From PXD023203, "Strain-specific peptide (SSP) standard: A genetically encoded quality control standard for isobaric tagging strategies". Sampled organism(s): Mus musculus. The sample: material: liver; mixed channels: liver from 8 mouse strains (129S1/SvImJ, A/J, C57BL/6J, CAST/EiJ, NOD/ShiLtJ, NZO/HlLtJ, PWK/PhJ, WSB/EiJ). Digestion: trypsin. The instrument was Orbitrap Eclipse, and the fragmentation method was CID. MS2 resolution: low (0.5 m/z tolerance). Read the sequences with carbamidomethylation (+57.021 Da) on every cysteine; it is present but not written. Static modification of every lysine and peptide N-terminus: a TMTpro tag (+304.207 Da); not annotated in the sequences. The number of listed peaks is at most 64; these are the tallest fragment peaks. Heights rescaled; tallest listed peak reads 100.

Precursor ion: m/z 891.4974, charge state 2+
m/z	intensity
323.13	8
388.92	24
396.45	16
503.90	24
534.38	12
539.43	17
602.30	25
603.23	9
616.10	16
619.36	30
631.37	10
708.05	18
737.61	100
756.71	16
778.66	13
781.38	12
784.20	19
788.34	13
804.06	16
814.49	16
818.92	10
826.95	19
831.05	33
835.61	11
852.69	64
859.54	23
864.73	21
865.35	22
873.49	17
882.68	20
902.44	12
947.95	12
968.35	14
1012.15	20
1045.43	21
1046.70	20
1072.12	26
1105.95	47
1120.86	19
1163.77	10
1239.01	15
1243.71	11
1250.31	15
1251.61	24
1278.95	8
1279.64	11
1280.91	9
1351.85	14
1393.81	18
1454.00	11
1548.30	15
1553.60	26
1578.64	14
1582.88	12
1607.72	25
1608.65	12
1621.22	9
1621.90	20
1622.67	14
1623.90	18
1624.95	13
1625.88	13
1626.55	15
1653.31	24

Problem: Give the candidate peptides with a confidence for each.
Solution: KPITDDDVDR
Chance of being right: 95%

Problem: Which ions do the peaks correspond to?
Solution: y3+ at 388.92; y5+ at 619.36; b1+ at 737.61; p-H2O++ at 882.68; y9+ at 1045.43; b5+ at 1163.77; b7+ at 1393.81; b9+ at 1607.72; b9+ isotope at 1608.65

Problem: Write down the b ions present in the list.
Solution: b1, b5, b7 and b9.

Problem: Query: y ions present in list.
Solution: y3, y5 and y9.

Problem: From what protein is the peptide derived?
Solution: Coatomer subunit beta (Copb1, Q9JIF7), residues 603 to 612.